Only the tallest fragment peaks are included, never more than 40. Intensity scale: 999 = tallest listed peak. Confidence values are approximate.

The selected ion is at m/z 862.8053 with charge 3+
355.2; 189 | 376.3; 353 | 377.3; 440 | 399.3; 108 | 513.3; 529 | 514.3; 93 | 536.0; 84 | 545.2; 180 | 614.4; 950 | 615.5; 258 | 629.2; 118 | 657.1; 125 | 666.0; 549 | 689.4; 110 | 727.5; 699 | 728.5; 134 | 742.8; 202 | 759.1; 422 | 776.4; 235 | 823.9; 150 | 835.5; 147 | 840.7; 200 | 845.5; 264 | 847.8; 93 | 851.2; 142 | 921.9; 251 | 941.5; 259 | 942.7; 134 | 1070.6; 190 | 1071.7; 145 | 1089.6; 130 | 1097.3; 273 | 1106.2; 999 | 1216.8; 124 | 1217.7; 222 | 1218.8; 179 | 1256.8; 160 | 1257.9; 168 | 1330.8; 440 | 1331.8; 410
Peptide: (tmt)-FPAGSSSPEQLWETLITHK(tmt), near certain
Error: +1.8 ppm; Residues whose order the peaks leave open: P2-S5, S7-E9
Labelled peaks: 614.4 = y3, 727.5 = y4, 666.0 = b11^2, 513.3 = y2, 377.3 = b1, 1330.8 = b11, 759.1 = b12^2, 1331.8 = b11 13C, 376.3 = y1, 1097.3 = b18-18^2 or y18-17^2, 845.5 = b7-18, 941.5 = y6, 615.5 = y3 13C, 776.4 = b6, 1217.7 = b10, 840.7 = y5, 1070.6 = y7, 545.2 = b3 or b9^2, 1218.8 = b10 13C, 1256.8 = y8, 823.9 = b13^2, 835.5 = a7, 1071.7 = y7 13C, 728.5 = y4 13C, 942.7 = y6 13C, 1089.6 = b9, 629.2 = y8^2, 689.4 = b5, 514.3 = y2 13C, 536.0 = y7^2

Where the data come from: The sample under study is from Paratrimastix pyriformis. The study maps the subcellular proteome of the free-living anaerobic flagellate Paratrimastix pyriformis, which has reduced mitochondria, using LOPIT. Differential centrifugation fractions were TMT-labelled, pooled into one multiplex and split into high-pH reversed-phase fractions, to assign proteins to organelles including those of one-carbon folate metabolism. The sample: material: cells; tmt channels: differential centrifugation subcellular fractions (LOPIT). Cleaved with trypsin. Fragmentation was carried out by CID, with Orbitrap Fusion as the instrument. The fragment scans are low resolution (about ±0.5 m/z).